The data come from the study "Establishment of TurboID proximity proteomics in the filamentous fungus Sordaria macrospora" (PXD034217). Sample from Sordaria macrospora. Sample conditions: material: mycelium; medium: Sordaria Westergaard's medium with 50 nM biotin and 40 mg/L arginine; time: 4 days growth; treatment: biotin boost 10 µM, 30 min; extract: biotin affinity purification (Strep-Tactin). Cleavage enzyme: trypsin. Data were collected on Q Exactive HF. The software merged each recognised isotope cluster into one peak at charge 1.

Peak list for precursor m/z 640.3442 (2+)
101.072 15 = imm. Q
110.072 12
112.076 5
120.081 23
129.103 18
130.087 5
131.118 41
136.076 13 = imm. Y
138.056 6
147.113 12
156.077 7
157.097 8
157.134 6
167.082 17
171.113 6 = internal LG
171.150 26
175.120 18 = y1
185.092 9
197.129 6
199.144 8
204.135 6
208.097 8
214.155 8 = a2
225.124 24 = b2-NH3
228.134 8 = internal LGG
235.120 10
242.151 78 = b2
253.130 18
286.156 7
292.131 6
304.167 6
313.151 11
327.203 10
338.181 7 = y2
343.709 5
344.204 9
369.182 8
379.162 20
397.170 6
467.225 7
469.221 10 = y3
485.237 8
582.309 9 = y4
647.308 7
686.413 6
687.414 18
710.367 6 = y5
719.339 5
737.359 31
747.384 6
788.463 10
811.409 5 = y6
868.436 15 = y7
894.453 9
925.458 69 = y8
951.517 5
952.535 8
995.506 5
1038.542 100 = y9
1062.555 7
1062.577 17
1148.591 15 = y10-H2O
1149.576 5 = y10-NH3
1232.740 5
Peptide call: LQLGGTQIMYR 99%
Formula: C56H94N16O16S | Calculated mass: 1278.6754 Da | Precursor error: -1.2 ppm | Backbone bonds with an ion: 9 of 10 | Species: Sordaria macrospora | Stretches of unproven order: L1-Q2